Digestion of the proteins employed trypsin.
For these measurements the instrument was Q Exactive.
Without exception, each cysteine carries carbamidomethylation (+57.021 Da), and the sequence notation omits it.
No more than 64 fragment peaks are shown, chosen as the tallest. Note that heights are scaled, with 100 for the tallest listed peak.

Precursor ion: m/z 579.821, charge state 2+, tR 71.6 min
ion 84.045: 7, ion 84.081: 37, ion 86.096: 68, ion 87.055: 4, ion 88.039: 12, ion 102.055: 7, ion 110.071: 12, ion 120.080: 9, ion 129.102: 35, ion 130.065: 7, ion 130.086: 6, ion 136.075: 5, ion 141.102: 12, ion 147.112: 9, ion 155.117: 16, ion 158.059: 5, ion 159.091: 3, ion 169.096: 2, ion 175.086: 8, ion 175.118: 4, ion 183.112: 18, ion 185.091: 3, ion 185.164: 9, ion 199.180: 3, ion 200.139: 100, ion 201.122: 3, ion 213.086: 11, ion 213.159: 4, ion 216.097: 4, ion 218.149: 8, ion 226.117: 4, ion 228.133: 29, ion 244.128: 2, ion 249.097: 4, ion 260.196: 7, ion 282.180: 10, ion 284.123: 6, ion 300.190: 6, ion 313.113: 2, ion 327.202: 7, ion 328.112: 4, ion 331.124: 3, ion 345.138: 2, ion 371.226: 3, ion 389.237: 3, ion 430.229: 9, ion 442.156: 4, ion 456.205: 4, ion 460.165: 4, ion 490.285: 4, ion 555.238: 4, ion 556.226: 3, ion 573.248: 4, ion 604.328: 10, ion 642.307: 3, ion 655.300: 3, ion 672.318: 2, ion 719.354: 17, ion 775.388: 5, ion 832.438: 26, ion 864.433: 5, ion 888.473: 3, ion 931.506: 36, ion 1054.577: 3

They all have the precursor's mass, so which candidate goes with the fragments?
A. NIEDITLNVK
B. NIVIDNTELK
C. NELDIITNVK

Option B.

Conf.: near certain, 99%
Peak labels: 147.112 is y1, 260.196 is y2, 389.237 is y3, 490.285 is y4, 604.328 is y5, 719.354 is y6, 832.438 is y7, 931.506 is y8, 228.133 is b2, 327.202 is b3, 129.102 is y1-H2O, 130.086 is y1-NH3, 371.226 is y3-H2O, 87.055 is a1, 200.139 is a2, 185.164 is internal IV-CO, 213.159 is internal IV, 216.097 is internal NT, 313.113 is internal DNT-H2O, 331.124 is internal DNT, 345.138 is internal NTE, 460.165 is internal DNTE, 84.045 is E-H2O immonium, 84.081 is K-NH3 immonium, 86.096 is L/I immonium, 88.039 is D immonium, 102.055 is E immonium